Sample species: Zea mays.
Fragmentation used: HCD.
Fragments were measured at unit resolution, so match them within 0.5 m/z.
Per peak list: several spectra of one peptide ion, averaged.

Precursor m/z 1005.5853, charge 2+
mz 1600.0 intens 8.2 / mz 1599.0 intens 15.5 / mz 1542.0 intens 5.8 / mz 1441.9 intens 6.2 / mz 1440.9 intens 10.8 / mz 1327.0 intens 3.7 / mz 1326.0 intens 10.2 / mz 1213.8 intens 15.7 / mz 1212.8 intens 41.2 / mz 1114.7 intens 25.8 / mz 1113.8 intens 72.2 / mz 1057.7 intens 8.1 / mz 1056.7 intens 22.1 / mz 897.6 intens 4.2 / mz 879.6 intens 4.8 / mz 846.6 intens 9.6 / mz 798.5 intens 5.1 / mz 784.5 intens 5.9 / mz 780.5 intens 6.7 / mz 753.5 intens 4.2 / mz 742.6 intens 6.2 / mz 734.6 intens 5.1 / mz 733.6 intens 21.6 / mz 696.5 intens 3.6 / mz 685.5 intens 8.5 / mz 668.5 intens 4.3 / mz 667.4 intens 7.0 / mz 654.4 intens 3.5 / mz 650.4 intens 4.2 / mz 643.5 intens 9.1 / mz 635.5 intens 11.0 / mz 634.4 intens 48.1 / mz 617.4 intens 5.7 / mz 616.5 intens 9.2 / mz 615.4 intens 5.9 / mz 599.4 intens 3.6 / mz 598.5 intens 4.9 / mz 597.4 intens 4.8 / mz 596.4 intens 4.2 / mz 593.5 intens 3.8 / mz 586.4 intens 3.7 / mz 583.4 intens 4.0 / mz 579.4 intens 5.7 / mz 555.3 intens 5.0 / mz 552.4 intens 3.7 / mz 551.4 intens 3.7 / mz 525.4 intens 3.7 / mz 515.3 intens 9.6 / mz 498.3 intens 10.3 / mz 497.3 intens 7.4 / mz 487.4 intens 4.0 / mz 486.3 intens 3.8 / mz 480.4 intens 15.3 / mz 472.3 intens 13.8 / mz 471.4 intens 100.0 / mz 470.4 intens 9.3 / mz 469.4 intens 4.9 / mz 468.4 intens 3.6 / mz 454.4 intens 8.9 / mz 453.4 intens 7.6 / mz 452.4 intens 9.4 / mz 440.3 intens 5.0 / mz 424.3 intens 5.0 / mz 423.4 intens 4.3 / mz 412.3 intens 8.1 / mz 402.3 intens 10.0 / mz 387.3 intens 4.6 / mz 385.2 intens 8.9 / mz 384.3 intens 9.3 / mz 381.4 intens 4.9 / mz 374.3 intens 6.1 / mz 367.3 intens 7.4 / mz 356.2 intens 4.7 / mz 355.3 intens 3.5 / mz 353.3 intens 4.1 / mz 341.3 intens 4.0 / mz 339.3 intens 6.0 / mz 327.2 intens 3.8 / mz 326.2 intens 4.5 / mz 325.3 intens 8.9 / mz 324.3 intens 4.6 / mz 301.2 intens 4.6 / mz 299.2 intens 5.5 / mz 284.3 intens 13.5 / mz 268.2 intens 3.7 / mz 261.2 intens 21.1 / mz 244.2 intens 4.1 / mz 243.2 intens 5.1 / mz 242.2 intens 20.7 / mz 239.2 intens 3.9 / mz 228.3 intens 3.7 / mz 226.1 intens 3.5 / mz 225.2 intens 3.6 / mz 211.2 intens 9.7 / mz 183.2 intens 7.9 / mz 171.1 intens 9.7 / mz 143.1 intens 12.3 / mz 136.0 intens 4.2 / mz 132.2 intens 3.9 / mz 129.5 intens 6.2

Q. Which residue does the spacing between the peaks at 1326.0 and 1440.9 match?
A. A gap of 114.9 fits aspartate (D), residue mass 115.0.

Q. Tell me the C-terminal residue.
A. Lysine (K)

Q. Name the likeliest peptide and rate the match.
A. GILQGTDIVGPLIVYPLNK
Match probability: 99%
Next best: none

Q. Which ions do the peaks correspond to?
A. y2 261.2, y3 374.3, y4 471.4, y5 634.4, y6 733.6, y7 846.6, y9 1056.7, y10 1113.8, y11 1212.8, y12 1326.0, y13 1440.9, y14 1542.0, y15 1599.0, b2 171.1, b3 284.3, b4 412.3, b5 469.4, b7 685.5, b8 798.5, b9 897.6, y3-H2O 356.2, y4-NH3 454.4, y5-H2O 616.5, b5-NH3 452.4, b7-H2O 667.4, b8-H2O 780.5, b9-H2O 879.6, a2 143.1, a4 384.3, y4 13C 472.3, y5 13C 635.5, y6 13C 734.6, y9 13C 1057.7, y10 13C 1114.7, y11 13C 1213.8, y12 13C 1327.0, y13 13C 1441.9, y15 13C 1600.0